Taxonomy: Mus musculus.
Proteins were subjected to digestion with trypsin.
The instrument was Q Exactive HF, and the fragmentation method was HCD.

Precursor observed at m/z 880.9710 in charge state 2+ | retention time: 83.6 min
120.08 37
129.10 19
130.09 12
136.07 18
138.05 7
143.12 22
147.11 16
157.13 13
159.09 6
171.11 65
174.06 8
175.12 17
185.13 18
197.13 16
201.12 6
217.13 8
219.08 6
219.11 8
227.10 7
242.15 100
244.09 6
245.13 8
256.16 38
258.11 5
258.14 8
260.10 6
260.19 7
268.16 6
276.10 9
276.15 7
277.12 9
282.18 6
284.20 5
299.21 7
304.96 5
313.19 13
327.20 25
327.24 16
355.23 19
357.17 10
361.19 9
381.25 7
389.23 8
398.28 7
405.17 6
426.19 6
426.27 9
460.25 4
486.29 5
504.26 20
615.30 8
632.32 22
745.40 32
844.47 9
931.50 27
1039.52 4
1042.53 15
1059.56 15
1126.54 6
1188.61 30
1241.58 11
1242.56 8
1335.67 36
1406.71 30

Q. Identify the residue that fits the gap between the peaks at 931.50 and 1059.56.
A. Between the peaks lies a gap of 128.06, matching glutamine (Q), for which the residue mass is 128.06.

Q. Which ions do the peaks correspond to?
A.
y1 +K 147.11
y2 +E 276.15
y4 +DL 504.26
y5 +Q 632.32
y6 +L 745.40
y7 +V 844.47
y8 +S 931.50
y9 +Q 1059.56
y10 +E 1188.61
y11 +F 1335.67
y12 +A 1406.71
b2 +VA 171.11
b3 +A 242.15
b4 +L 355.23
b5 +A 426.27
y1-H2O 129.10
y1-NH3 130.09
y2-H2O 258.14
y5-NH3 615.30
y9-NH3 1042.53
a2 143.12
a4 327.24
a5 398.28
int AL-CO 157.13
int AL 185.13
int AF 219.11
int QD 244.09
int AAL 256.16
int EQ 258.11
int FE 277.12
int AALA 327.20
int LQD 357.17
int FEQ 405.17
F immonium 120.08

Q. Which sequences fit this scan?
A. VAALAFEQSVLQDLEK (secure, 99%)

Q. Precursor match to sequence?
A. Calc. m/z 880.9751, error -4.6 ppm.

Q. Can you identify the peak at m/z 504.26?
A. m/z 504.26 is identified as y4, representing the last 4 residues (DLEK), charge 1+.